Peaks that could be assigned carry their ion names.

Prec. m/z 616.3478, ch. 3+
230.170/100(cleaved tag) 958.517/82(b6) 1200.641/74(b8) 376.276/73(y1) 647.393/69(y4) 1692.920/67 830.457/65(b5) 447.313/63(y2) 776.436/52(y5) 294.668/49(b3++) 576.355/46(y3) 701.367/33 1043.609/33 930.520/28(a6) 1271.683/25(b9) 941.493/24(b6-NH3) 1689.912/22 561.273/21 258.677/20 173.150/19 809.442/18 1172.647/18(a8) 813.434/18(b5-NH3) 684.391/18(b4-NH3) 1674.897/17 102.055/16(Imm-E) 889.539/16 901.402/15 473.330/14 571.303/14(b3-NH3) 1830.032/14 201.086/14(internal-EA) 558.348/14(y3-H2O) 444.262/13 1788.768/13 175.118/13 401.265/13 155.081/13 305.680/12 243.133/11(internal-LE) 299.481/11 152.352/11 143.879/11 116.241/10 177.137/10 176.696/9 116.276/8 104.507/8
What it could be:
#1 [TMT6plex]-SRDLEQLEAEAK[TMT6plex] | 0.99
Monoisotopic mass: 1846.0202 Da
Share of listed intensity explained: 65%
Bond coverage: 8 of 11
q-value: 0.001
Species: Canis lupus

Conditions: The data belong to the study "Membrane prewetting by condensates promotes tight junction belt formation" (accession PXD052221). The biological material was derived from Canis lupus familiaris. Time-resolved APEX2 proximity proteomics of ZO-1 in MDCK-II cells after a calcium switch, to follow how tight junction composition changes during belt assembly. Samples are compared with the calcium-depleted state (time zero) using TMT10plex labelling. Conditions of this sample: strain: MDCK-II. The proteins underwent trypsin digestion. Instrument = Orbitrap Fusion Lumos.